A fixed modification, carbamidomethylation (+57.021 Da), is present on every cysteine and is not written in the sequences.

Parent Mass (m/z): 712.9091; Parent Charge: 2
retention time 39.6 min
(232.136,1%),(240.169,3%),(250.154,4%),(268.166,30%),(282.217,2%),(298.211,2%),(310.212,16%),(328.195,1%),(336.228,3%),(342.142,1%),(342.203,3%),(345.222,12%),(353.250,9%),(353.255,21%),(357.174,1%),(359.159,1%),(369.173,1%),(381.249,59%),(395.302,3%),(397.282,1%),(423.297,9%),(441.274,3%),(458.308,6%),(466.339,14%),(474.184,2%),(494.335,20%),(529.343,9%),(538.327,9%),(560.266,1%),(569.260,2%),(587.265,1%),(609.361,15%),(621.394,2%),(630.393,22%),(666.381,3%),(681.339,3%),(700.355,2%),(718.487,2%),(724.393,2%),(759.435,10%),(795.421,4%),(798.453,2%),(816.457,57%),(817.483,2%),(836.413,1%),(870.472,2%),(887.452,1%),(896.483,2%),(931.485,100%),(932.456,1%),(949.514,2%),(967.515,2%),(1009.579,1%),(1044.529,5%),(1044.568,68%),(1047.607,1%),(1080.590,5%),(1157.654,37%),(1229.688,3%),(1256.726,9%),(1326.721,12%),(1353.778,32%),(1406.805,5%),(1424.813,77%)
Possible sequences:
1) APVLIDGETAILGR | very high
Calculated monoisotopic mass: 1423.8035 Da; Explained intensity: 89%; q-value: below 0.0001; From protein: Arginine N-succinyltransferase, beta chain (CCNA_01678, A0A0H3CA03); Protein positions: 303-316
Peak assignments: 240.169 [a3] | 250.154 [b3-H2O] | 268.166 [b3] | 298.211 [int(AIL)] | 310.212 [int(PVL)] | 328.195 [y3-NH3] | 342.203 [int(LID)] | 345.222 [y3] | 353.255 [a4] | 381.249 [b4] | 423.297 [int(PVLI)] | 441.274 [int(VLID)] | 458.308 [y4] | 466.339 [a5] | 494.335 [b5] | 529.343 [y5] | 538.327 [int(PVLID)] | 609.361 [b6] | 630.393 [y6] | 666.381 [b7] | 759.435 [y7] | 795.421 [b8] | 798.453 [y8-H2O] | 816.457 [y8] | 931.485 [y9] | 967.515 [b10] | 1044.568 [y10] | 1080.590 [b11] | 1157.654 [y11] | 1256.726 [y12] | 1353.778 [y13] | 1424.813 [parent]

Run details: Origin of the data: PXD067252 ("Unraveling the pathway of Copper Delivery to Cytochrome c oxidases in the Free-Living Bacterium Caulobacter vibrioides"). Sampled organism(s): Caulobacter vibrioides NA1000. Conditions of this sample: strain: NA1000; material: whole cells. The proteins were cleaved with trypsin. Acquisition was done on timsTOF Pro.